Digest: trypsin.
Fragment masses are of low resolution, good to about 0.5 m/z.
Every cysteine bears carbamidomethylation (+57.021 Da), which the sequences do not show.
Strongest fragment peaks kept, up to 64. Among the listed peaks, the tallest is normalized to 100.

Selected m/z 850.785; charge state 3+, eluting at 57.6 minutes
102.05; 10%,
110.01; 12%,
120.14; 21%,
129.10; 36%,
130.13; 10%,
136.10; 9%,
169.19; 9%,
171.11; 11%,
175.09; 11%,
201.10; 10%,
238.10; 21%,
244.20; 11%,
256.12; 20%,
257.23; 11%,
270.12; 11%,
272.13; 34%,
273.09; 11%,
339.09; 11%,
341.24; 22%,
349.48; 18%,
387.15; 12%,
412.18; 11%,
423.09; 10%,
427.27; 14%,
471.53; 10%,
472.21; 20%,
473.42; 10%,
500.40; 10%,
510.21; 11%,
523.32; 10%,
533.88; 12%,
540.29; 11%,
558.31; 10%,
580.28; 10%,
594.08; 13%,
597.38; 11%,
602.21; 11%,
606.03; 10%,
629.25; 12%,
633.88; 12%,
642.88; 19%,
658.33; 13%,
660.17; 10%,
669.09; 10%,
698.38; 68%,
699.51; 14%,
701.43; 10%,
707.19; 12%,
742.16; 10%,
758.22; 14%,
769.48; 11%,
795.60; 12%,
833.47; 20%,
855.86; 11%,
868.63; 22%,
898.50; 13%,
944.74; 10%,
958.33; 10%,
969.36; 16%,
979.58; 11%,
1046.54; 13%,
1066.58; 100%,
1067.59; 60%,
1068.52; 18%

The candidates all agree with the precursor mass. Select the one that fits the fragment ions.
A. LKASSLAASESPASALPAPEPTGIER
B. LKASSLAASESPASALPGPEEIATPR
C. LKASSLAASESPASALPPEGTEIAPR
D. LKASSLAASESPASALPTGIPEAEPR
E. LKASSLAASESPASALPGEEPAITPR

Candidate D: LKASSLAASESPASALPTGIPEAEPR. Matching the b and y ions to the spectrum gives 13 for A, 13 for B, 12 for C, 16 for D and 12 for E.

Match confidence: near certain, 98%
Peak identities:
1066.58  y10
698.38  y6
1067.59  y10 13C
272.13  y2
472.21  y4
969.36  y9
699.51  y6 13C
533.88  y10++
175.09  y1
244.20  b5++
201.10  y3++ or b4++
523.32  b11++